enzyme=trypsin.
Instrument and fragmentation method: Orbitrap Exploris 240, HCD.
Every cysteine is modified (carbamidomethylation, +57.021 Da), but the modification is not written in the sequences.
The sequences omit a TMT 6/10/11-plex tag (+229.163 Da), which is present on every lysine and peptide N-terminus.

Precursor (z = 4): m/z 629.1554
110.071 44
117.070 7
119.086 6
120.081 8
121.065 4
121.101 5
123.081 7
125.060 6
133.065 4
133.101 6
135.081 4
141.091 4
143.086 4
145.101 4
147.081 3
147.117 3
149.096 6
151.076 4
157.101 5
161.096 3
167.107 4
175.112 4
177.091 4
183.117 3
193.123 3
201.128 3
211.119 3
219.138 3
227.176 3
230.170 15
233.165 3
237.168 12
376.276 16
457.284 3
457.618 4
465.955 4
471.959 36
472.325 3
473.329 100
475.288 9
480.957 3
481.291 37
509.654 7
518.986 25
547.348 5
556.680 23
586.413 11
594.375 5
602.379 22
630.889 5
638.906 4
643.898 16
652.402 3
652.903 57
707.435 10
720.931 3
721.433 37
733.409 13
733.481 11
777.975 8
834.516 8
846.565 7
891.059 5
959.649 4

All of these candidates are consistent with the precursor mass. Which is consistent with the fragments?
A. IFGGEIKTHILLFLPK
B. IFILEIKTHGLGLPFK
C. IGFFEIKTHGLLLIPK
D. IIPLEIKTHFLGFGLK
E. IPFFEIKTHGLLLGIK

Final answer: A, IFGGEIKTHILLFLPK. Matched ions (b and y): 19 for A, 4 for B, 5 for C, 1 for D and 1 for E.

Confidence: confident, 99%
Fragment annotation: imm H = 110.071; imm F = 120.081; IL internal = 227.176; whole tag = 230.170; y2(2+) = 237.168; y1 = 376.276; y2 = 473.329; b9(3+) = 481.291; b10(3+) = 518.986; b3 = 547.348; b11(3+) = 556.680; y3 = 586.413; b12(3+) = 594.375; b7(2+) = 602.379; b8-18(2+) = 643.898; b8(2+) = 652.903; b9(2+) = 721.433; b5 = 733.409; y4 = 733.481; b10(2+) = 777.975; b11(2+) = 834.516; y5 = 846.565; b12(2+) = 891.059; y6 = 959.649